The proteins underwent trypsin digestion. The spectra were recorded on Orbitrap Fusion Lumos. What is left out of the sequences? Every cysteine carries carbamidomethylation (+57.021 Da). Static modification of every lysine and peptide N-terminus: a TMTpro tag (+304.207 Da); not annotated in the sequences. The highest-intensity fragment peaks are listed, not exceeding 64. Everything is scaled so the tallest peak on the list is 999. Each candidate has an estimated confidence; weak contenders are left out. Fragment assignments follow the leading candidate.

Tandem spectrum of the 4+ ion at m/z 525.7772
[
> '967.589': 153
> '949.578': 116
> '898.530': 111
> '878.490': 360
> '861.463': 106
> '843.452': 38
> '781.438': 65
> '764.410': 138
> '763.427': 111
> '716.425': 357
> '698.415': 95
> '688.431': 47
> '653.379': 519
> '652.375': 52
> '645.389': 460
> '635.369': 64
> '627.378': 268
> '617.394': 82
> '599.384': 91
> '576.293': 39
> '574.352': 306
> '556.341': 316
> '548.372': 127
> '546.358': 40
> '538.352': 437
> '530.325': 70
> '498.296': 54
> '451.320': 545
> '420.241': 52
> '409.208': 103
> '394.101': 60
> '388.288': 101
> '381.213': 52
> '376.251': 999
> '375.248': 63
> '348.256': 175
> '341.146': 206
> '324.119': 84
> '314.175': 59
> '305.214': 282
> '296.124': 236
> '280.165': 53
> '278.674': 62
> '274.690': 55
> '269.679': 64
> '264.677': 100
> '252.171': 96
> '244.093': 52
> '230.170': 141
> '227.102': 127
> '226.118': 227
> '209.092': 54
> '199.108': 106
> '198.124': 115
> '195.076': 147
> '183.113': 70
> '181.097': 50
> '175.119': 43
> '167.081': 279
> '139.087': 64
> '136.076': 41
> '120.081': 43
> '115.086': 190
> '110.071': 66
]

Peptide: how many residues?
14 residues long.

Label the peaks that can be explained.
{"y1": 451.320, "y2": 538.352, "y2^2+": 269.679, "y3": 653.379, "y4": 781.438, "y5": 878.490, "b1": 376.251, "b3": 574.352, "b4": 645.389, "b5": 716.425, "y3-18": 635.369, "y4-18": 763.427, "y4-17": 764.410, "y5-17": 861.463, "b3-18": 556.341, "b4-18": 627.378, "b5-18": 698.415, "b7-98": 898.530, "a1": 348.256, "a3": 546.358, "a4": 617.394, "a5": 688.431, "int PT-18": 181.097, "int PQ-28": 198.124, "int PT": 199.108, "int PE-18": 209.092, "int PQ": 226.118, "int PE": 227.102, "int QD": 244.093, "int PQD": 341.146, "int S(ph)PE": 394.101, "intact tag": 305.214}

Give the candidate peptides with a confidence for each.
APTAALS(ph)PEPQDSK, 0.99

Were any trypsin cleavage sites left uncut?
No missed sites.

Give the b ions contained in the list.
b1, b3, b4 and b5.

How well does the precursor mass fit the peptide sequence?
0.0 ppm, based on a calculated m/z of 525.7772.

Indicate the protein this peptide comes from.
Scaffold attachment factor B1 (Safb, D3YXK2), residues 360 to 373; number of other genes with the same peptide: 2.